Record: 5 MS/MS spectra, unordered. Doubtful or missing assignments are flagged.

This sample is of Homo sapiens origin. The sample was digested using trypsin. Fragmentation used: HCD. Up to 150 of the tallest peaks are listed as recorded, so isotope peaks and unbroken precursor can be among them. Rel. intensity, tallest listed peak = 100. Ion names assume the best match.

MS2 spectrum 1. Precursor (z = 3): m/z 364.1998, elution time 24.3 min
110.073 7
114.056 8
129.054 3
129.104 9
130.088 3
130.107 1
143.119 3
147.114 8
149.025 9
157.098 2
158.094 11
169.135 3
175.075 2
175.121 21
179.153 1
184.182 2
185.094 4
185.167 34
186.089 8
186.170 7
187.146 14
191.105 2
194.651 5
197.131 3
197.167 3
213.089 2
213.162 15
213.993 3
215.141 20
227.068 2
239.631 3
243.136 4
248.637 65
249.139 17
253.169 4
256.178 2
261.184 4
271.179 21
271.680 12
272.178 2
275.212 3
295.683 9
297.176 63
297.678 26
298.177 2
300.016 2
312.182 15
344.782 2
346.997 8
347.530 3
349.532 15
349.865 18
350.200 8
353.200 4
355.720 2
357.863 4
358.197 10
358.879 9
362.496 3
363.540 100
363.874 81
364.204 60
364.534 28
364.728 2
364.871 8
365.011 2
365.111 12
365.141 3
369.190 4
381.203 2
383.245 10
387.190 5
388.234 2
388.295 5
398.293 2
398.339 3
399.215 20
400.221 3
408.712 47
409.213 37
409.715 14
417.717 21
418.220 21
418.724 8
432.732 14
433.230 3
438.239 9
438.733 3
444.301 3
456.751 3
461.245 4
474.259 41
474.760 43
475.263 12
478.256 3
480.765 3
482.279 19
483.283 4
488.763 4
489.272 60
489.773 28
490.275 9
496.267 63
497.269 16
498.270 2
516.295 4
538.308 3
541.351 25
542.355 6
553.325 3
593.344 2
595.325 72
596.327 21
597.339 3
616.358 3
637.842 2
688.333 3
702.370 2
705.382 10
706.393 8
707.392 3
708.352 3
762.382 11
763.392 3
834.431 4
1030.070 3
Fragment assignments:
y1	175.121
y2	312.182
y3	399.215
y4	496.267
y4++	248.637
y6	708.352
y7++	432.732
y8++	489.272
b1	114.056
b3	383.245
b5	595.325
y1-NH3	158.094
y3-H2O	381.203
y3-H2O++	191.105
y4-H2O	478.256
y4-H2O++	239.631
y8-NH3++	480.765
b7-NH3	762.382
p-H2O+++	358.197
internal-RPD	369.190
internal-LRPD	482.279
H immonium	110.073
y4++ iso1	249.139
y3 iso1	400.221
y7++ iso1	433.230
internal-LRPD iso1	483.283
y8++ iso1	489.773
y8++ iso2	490.275
y4 iso1	497.269
y4 iso2	498.270
b5 iso1	596.327
b7-NH3 iso1	763.392
Proposed sequence: (+42.01)-ALRPDPSHR, 0.99

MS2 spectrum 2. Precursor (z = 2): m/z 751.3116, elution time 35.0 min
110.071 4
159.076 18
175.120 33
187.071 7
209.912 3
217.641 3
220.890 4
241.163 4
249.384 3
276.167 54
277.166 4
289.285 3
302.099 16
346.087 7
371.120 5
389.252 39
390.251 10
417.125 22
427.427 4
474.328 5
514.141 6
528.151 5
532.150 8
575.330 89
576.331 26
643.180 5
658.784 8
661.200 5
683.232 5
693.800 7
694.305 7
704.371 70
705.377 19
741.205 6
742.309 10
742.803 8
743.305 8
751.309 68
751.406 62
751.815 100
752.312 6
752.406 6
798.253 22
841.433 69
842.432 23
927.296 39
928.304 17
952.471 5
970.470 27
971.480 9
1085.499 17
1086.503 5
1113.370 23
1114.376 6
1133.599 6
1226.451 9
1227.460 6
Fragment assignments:
y1	175.120
y2	276.167
y3	389.252
y4	575.330
y5	704.371
y6	841.433
y7	970.470
y8	1085.499
y11++	693.800
b2	187.071
b3	302.099
b4	417.125
b5	532.150
b6	661.200
b7	798.253
b8	927.296
b9	1113.370
b10	1226.451
y7-H2O	952.471
b5-H2O	514.141
b6-H2O	643.180
a2	159.076
p-H2O++	742.309
p++	751.309
internal-DDD	346.087
H immonium	110.071
y3 iso1	390.251
y4 iso1	576.331
y11++ iso1	694.305
y5 iso1	705.377
p++ iso1	751.815
p++ iso2	752.312
y6 iso1	842.432
b8 iso1	928.304
y7 iso1	971.480
y8 iso1	1086.503
b9 iso1	1114.376
b10 iso1	1227.460
Proposed sequence: N(+0.98)ADDDEHEWITR, 0.99

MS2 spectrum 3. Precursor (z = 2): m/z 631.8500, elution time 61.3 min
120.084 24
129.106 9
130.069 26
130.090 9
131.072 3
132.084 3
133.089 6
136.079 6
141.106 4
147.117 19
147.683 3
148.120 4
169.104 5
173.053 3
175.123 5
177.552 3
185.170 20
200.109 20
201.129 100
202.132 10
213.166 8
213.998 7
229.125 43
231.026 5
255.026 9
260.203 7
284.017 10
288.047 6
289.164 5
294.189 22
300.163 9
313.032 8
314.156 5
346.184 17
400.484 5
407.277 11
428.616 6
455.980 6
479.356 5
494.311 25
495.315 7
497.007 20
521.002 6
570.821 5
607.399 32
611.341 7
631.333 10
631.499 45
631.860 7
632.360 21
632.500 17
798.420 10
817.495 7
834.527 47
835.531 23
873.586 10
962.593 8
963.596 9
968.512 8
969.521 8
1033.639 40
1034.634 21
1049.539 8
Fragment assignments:
y7-H2O	817.495
Proposed sequence: DIAQN(+0.98)ILSFLK, 0.30; alternatively DIAQ(+0.98)NILSFLK, 0.20; alternatively NDAYRNRIIK, 0.15; alternatively DIAQNILSFLK selected as M+1, 0.10

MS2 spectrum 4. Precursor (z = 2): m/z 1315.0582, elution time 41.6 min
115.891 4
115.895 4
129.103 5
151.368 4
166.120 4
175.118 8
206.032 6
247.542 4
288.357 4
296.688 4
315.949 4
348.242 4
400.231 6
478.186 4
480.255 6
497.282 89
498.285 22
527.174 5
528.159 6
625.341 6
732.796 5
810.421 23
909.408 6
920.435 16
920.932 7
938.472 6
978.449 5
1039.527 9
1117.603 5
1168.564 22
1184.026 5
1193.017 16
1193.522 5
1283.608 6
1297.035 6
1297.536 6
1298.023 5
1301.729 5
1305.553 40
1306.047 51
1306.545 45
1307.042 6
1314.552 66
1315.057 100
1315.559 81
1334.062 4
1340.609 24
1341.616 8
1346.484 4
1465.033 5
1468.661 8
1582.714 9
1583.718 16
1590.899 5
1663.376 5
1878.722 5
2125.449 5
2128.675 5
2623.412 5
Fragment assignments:
y1	175.118
y3	400.231
y4	497.282
y5	625.341
y7	810.421
y8	938.472
y9	1039.527
y10	1168.564
y11	1283.608
y12	1340.609
y13	1468.661
y14	1582.714
y16++	920.435
y4-NH3	480.255
y21-NH3++	1184.026
b5-H2O	527.174
b5-NH3	528.159
p-H2O++	1305.553
p++	1314.552
y4 iso1	498.285
y16++ iso1	920.932
p-H2O++ iso1	1306.047
p-H2O++ iso2	1306.545
p-H2O++ iso3	1307.042
p++ iso1	1315.057
p++ iso2	1315.559
y12 iso1	1341.616
y14 iso1	1583.718
Proposed sequence: EDGNEEDKENQGDETQGQQPPQR selected as M+1, 0.40; alternatively EDGN(+0.98)EEDKENQGDETQGQQPPQR, 0.25; alternatively EDGNEEDKEN(+0.98)QGDETQGQQPPQR, 0.20

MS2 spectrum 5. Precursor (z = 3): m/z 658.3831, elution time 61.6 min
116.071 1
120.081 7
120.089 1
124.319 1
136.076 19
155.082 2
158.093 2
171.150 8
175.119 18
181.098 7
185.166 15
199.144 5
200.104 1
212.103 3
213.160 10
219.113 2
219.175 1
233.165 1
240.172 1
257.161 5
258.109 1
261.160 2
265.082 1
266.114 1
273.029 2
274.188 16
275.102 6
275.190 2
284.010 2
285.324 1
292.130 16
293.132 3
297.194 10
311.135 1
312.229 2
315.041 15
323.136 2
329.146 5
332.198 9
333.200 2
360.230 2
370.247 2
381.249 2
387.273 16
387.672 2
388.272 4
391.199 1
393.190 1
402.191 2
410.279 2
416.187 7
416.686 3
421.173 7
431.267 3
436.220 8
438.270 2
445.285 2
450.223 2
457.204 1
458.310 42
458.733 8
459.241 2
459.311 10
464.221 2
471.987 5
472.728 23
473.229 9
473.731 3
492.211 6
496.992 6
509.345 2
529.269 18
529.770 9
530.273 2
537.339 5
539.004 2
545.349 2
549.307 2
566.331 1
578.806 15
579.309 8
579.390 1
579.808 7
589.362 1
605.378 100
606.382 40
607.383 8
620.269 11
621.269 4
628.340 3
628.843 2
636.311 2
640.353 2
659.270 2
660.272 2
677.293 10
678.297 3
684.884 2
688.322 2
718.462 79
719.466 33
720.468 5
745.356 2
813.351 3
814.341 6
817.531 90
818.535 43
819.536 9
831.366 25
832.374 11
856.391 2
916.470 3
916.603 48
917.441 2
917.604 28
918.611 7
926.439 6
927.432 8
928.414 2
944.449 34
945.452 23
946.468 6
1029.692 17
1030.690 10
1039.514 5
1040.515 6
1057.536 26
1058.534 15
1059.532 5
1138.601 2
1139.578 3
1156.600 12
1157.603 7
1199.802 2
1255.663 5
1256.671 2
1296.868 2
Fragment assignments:
y1	175.119
y2	274.188
y3	387.273
y4	458.310
y5	605.378
y6	718.462
y7	817.531
y8	916.603
y9	1029.692
y11	1199.802
b2	292.130
b3	421.173
b4	492.211
b5	620.269
b6	677.293
b8	831.366
b9	944.449
b10	1057.536
b11	1156.600
b12	1255.663
y1-NH3	158.093
y2-NH3	257.161
y3-NH3	370.247
b2-NH3	275.102
b8-H2O	813.351
b8-NH3	814.341
b9-H2O	926.439
b9-NH3	927.432
b10-NH3	1040.515
b11-H2O	1138.601
b11-NH3	1139.578
internal-GP	155.082
internal-VV-CO	171.150
internal-LV-CO	185.166
internal-VV	199.144
internal-AQ	200.104
internal-GPG	212.103
internal-LV	213.160
internal-FA	219.113
internal-LF-CO	233.165
internal-QE	258.109
internal-LF	261.160
internal-QEA-H2O	311.135
internal-LVV	312.229
internal-QEA	329.146
internal-LFA	332.198
internal-VLF	360.230
internal-PGLL	381.249
internal-VLFA	431.267
internal-LFAL	445.285
internal-QEAQ	457.204
internal-PGLLVV	579.390
F immonium	120.081
Y immonium	136.076
y2 iso1	275.190
b2 iso1	293.132
internal-LFA iso1	333.200
y4 iso1	459.311
y5 iso1	606.382
y5 iso2	607.383
b5 iso1	621.269
b6 iso1	678.297
y6 iso1	719.466
y6 iso2	720.468
y7 iso1	818.535
y7 iso2	819.536
b8 iso1	832.374
y8 iso1	917.604
y8 iso2	918.611
b9 iso1	945.452
y9 iso1	1030.690
b10 iso1	1058.534
b10 iso2	1059.532
b11 iso1	1157.603
b12 iso1	1256.671
Proposed sequence: YQEAQGPGLLVVLFALVR, 0.99